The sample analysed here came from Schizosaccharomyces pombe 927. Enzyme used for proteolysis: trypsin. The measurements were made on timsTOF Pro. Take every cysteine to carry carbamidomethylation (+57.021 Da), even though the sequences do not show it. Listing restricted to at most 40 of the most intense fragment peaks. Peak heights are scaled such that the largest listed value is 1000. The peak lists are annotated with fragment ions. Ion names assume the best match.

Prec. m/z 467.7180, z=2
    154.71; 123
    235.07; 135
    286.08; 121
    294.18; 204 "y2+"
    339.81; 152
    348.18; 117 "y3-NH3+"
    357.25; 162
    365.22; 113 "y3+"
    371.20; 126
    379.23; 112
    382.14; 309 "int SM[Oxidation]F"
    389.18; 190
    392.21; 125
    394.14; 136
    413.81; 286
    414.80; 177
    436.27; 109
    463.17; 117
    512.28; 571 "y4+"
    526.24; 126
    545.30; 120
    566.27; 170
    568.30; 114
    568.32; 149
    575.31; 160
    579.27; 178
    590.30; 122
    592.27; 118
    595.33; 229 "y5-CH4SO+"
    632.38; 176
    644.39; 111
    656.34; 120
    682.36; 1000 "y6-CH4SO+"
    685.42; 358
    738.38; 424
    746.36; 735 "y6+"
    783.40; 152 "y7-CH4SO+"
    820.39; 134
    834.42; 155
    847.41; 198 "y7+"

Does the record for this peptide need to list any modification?
Yes, it carries oxidation on M4.

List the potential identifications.
STSM[Oxidation]FAFK
ID confidence: secure

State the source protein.
Protoporphyrinogen oxidase (hem14, Q10062), residues 244 to 251.

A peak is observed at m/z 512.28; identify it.
m/z 512.28 is labelled y4+, which refers to the last 4 residues (FAFK), charge 1+.